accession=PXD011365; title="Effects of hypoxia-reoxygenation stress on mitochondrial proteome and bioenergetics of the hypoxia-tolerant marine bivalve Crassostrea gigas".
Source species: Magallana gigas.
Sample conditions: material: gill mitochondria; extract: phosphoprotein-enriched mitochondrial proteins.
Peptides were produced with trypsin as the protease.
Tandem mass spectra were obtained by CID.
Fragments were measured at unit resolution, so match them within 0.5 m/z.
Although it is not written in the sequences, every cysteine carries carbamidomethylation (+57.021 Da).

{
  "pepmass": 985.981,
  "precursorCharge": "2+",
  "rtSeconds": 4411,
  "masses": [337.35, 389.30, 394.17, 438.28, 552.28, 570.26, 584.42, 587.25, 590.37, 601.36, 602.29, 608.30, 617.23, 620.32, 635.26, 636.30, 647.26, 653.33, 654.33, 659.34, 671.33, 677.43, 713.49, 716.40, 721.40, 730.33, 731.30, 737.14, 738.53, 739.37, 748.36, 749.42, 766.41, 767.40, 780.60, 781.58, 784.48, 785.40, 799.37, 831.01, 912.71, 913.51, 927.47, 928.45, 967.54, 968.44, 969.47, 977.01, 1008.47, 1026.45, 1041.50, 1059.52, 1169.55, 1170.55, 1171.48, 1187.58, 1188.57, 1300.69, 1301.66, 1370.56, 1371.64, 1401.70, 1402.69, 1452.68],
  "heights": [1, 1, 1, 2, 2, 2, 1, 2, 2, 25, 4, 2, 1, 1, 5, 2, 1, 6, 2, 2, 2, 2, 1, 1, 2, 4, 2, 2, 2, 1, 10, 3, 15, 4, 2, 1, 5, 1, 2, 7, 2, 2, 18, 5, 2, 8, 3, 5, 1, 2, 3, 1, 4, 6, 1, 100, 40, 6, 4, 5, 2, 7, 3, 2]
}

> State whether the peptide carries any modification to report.
No modifications to list.

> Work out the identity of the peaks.
| m/z | ion |
|---|---|
| 389.30 | y3 +NKK |
| 601.36 | y5 +PD |
| 716.40 | y6 +D |
| 927.47 | y8 +PN |
| 1187.58 | y10 +PY |
| 1300.69 | y11 +I |
| 1401.70 | y12 +T |
| 780.60 | y14²⁺ +SA |
| 831.01 | y15²⁺ +T |
| 671.33 | b6 |
| 784.48 | b7 +I |
| 1370.56 | b12 |
| 1169.55 | y10-H2O |
| 1170.55 | y10-NH3 |
| 653.33 | b6-H2O |
| 766.41 | b7-H2O |
| 1026.45 | b9-H2O |
| 977.01 | p-H2O²⁺ |
| 602.29 | y5 isotope |
| 654.33 | b6-H2O isotope |
| 785.40 | b7 isotope |
| 928.45 | y8 isotope |
| 1171.48 | y10-NH3 isotope |
| 1188.57 | y10 isotope |
| 1301.66 | y11 isotope |
| 1371.64 | b12 isotope |
| 1402.69 | y12 isotope |

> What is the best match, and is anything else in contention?
FYTSATIPYPNDPDNKK [0.99]

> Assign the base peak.
m/z 1187.58 corresponds to y10, i.e. the last 10 residues (PYPNDPDNKK), charge 1+.

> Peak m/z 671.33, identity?
The ion b6 gives the peak at m/z 671.33; it corresponds to the first 6 residues (FYTSAT), charge 1+.

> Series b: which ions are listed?
b6, b7 and b12.